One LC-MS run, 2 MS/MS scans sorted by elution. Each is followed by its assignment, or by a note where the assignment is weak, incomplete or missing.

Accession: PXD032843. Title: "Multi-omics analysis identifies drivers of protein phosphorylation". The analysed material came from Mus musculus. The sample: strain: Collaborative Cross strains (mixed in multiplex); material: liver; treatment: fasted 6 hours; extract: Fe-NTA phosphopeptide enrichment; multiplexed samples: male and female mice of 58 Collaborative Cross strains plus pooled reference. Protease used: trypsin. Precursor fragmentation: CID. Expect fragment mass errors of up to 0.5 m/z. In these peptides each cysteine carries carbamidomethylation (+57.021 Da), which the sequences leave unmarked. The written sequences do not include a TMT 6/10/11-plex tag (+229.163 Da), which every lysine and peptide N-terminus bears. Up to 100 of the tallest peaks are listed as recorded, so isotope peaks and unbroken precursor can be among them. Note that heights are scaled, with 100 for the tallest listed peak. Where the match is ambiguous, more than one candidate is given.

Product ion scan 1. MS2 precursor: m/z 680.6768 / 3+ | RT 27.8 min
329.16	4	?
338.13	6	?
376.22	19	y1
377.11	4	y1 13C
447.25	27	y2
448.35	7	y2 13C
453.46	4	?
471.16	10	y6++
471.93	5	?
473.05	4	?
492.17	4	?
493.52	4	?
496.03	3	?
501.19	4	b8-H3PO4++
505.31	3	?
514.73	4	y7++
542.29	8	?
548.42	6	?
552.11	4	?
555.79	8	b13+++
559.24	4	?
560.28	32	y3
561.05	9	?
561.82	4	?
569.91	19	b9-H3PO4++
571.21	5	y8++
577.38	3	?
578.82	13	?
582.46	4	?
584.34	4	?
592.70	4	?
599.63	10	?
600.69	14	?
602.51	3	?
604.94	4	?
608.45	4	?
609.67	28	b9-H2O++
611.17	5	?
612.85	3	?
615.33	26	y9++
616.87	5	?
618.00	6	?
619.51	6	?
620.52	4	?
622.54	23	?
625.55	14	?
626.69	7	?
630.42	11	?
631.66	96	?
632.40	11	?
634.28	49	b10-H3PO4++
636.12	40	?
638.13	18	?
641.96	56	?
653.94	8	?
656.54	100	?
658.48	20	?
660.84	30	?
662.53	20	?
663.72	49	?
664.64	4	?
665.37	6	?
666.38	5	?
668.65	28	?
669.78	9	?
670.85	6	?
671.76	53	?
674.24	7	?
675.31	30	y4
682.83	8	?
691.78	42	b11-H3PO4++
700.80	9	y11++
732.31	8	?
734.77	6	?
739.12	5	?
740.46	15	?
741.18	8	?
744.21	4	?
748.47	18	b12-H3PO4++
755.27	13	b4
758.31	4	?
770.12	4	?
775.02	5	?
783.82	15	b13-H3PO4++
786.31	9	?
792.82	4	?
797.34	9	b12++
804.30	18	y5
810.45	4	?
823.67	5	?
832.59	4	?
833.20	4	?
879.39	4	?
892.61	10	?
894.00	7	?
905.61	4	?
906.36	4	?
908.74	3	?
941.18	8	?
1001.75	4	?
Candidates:
1. RSS[Phospho]DGSLSHEDLAK - uncertain, 60%
2. RS[Phospho]SDGSLSHEDLAK - outside chance, 35%
Organism: Mus musculus; Precursor neutral mass: 2039.009 Da

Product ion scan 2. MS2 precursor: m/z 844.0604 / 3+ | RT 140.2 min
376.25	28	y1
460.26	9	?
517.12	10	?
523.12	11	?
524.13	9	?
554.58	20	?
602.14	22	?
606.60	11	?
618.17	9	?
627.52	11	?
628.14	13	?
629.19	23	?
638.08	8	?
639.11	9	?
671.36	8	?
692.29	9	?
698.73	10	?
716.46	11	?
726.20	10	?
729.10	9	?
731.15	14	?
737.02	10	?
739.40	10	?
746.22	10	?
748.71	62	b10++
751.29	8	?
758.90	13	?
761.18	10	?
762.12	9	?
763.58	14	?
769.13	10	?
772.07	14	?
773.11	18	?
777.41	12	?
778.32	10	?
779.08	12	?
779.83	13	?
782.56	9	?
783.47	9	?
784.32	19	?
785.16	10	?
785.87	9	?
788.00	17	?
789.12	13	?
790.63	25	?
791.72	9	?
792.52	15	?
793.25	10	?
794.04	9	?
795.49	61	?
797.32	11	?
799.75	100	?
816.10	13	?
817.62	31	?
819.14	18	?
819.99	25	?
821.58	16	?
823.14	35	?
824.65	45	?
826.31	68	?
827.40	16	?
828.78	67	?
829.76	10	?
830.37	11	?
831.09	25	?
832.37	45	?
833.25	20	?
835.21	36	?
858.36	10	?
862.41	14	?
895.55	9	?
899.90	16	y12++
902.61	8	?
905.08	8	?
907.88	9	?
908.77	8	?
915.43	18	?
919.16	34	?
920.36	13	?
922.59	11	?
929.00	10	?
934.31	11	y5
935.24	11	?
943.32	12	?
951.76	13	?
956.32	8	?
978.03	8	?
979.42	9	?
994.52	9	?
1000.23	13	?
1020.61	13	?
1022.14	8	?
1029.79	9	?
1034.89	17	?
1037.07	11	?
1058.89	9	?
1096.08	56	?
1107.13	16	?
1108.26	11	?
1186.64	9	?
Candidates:
1. ENMQVFEFQLTS[Phospho]EDM[Oxidation]K - uncertain, 55%
2. ENMQVFEFQLT[Phospho]SEDM[Oxidation]K - outside chance, 5%
Precursor neutral mass: 2529.159 Da